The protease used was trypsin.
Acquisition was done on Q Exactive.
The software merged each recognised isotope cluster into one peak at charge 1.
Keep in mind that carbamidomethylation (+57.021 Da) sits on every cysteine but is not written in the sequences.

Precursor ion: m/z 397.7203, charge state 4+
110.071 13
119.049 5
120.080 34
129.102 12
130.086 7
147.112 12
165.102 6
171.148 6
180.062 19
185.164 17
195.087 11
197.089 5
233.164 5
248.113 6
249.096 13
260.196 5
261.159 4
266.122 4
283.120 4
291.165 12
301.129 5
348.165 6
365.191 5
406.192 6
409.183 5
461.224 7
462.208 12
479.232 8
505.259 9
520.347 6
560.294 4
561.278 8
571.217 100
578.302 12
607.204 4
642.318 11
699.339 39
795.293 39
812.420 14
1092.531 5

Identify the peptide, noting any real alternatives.
QHVNVVVIGHVDSGK
ID confidence: 99%

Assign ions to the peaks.
- H immonium, 110.071
- y1-H2O, 129.102
- y1-NH3, 130.086
- y1, 147.112
- y4-NH3(2+), 195.087
- b2-H2O, 248.113
- b2-NH3, 249.096
- b2, 266.122
- y3, 291.165
- b3-NH3, 348.165
- b3, 365.191
- y4, 406.192
- int. GHVD, 409.183
- b4-H2O, 461.224
- b4-NH3, 462.208
- b4, 479.232
- y5, 505.259
- b5-H2O, 560.294
- b5-NH3, 561.278
- b5, 578.302
- y6, 642.318
- y7, 699.339
- y8, 812.420

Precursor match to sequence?
Using the theoretical m/z of 397.7205, one obtains an error of -0.5 ppm.

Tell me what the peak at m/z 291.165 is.
That's y3 at m/z 291.165, in other words the last 3 residues (SGK), charge 1+.

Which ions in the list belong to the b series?
b2, b3, b4 and b5.

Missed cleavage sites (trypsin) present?
Zero missed sites.